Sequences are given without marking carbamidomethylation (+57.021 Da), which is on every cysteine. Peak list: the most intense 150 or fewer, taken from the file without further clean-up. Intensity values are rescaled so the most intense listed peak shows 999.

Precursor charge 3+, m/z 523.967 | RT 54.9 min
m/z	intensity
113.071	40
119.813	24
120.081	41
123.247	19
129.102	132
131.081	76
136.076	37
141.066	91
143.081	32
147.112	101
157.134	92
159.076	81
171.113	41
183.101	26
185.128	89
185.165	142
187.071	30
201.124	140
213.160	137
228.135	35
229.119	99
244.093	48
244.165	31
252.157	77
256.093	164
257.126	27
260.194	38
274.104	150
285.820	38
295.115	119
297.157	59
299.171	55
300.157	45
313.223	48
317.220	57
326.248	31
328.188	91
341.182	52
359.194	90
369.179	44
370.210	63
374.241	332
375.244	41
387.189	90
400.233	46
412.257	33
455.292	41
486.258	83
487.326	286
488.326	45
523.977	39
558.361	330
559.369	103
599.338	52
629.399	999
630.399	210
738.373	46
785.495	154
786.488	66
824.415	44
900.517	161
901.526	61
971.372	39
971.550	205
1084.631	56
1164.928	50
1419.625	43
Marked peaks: 147.112 y1+, 260.194 y2+, 317.220 y3+, 374.241 y4+, 487.326 y5+, 244.165 y5++, 558.361 y6+, 629.399 y7+, 785.495 y9+, 900.517 y10+, 971.550 y11+, 1084.631 y12+, 159.076 b2+, 274.104 b3+, 387.189 b4+, 486.258 b5+, 599.338 b6+, 129.102 y1-H2O+, 141.066 b2-H2O+, 256.093 b3-H2O+, 369.179 b4-H2O+, 824.415 b9-H2O+, 131.081 a2+, 359.194 a4+, 143.081 int(AA), 157.134 int(LA-CO), 171.113 int(VA), 185.128 int(LA), 185.165 int(IV-CO), 187.071 int(AD), 201.124 int(DI-CO), 213.160 int(IV), 228.135 int(GVA), 229.119 int(DI), 244.093 int(ADG), 299.171 int(GVAA), 300.157 int(LAD), 328.188 int(DIV), 375.244 y4+ M+1, 488.326 y5+ M+1, 559.369 y6+ M+1, 630.399 y7+ M+1, 901.526 y10+ M+1
Best match: GTDIVLADGVAALGGLK
P(correct): 99%
Molecular formula: C69H120N18O23 | Theoretical neutral mass: 1568.8774 Da | Intensity explained: 83% | Bond coverage: 14 of 16 | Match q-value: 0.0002 | Source protein: Protein translocase subunit SecA (secA, B0MH00) | Location: 510-526 | Measured neutral mass: 1568.879 Da

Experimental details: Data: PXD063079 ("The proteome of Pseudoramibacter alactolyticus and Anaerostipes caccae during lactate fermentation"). Organisms in this study: Anaerostipes caccae and Pseudoramibacter alactolyticus. The sample: material: cells; time: mid-exponential phase. Proteins were proteolysed with trypsin. Note that the data were acquired on Q Exactive with HCD fragmentation.